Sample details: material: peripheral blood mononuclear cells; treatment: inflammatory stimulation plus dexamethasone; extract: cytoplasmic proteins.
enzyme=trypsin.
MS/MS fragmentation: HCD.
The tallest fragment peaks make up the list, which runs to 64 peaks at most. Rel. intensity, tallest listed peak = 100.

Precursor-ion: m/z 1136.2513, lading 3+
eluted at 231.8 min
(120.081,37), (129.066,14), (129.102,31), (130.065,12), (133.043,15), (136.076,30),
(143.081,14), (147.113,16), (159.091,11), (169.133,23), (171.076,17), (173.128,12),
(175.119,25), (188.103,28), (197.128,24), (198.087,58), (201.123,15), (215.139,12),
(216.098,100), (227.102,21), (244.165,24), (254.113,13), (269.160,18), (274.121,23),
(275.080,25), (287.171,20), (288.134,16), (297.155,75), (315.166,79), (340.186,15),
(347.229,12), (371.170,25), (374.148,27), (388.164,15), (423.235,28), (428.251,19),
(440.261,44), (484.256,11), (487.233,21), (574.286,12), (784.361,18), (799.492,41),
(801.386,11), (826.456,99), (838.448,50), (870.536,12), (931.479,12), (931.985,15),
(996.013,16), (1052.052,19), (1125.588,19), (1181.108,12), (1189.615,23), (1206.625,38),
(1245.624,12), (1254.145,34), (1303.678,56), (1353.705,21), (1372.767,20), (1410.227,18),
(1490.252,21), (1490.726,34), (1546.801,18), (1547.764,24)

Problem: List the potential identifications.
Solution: NTVLC(cam)NVVEQFLQADLAREPPADVWTPPAR
Probability: 0.99
Could also be: none in contention

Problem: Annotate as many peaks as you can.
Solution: imm F at 120.081; imm C(cam) at 133.043; imm W at 159.091; internal TV-CO at 173.128; y1 at 175.119; a2 at 188.103; b2-H2O at 198.087; internal TV at 201.123; b2 at 216.098; internal EP at 227.102; internal LC(cam) at 274.121; internal C(cam)N at 275.080; a3 at 287.171; internal WT at 288.134; b3-H2O at 297.155; b3 at 315.166; internal C(cam)NV at 374.148; internal LC(cam)N at 388.164; y4-NH3 at 423.235; b4 at 428.251; y4 at 440.261; internal VWTP at 484.256; internal VLC(cam)N at 487.233; b7-NH3 at 784.361; b7 at 801.386; y7 at 826.456; y15²⁺ at 838.448; y17²⁺ at 931.479; y17²⁺ iso1 at 931.985; y19²⁺ at 1052.052; y20²⁺ at 1125.588; y21-NH3²⁺ at 1181.108; y21²⁺ at 1189.615; y11 at 1206.625; y22-NH3²⁺ at 1245.624; y22²⁺ at 1254.145; y23²⁺ at 1303.678; y25²⁺ at 1410.227; y26²⁺ at 1490.252